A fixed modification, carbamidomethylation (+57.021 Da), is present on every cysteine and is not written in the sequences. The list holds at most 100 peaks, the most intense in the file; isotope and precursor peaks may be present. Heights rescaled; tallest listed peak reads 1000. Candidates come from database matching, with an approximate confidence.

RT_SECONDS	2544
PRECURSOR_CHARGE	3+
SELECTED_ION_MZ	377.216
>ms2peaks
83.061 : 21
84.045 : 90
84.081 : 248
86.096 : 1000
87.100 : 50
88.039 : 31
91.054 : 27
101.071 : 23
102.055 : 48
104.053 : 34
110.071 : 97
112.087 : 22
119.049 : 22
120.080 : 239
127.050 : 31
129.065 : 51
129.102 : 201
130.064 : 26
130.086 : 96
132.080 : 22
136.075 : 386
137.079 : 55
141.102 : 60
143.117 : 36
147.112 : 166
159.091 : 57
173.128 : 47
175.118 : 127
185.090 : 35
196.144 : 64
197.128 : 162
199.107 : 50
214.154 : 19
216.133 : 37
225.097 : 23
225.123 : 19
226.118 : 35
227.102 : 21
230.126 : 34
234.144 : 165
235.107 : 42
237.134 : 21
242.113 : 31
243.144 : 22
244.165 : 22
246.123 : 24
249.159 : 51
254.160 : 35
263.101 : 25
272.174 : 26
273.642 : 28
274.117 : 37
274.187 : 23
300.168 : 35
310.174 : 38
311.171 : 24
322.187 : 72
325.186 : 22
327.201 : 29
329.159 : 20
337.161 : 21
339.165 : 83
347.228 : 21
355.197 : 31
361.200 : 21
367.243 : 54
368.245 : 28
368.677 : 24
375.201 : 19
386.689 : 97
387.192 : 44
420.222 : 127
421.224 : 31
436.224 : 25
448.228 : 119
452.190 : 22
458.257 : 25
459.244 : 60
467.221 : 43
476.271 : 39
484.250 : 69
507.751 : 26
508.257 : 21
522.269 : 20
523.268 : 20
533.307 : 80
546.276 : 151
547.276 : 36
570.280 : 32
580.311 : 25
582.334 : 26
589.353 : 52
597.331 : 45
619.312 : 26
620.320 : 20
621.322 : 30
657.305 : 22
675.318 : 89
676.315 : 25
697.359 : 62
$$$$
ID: KNPSGIIWSK 99%
Modified residues: none; Matched intensity: 41%; Bond coverage: 6 of 9; Protein match: Methenyltetrahydrofolate synthase domain-containing protein (MEDL_30568, A0A8S3SCC6); Residues whose order the peaks leave open: K1-N2, P3-G5
Annotation: K-NH3 immonium = 84.081, L/I immonium = 86.096, L/I immonium isotope = 87.100, y1-H2O = 129.102, y1-NH3 = 130.086, y1 = 147.112, W immonium = 159.091, y2-H2O = 216.133, b2-NH3 = 226.118, y2 = 234.144, int(PSG) = 242.113, b2 = 243.144, b3-H2O = 322.187, int(PSGI) = 355.197, y3 = 420.222, y3 isotope = 421.224, b5-NH3 = 467.221, b5 = 484.250, y4 = 533.307, b6-NH3 = 580.311, b6 = 597.331

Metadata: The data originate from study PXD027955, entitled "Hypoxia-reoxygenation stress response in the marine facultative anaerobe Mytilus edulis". Species: Mytilus edulis. Experimental condition: material: digestive gland mitochondria; extract: phosphoprotein enrichment; treatment: normoxic control. Enzyme: trypsin. Tandem mass spectra were obtained on Q Exactive.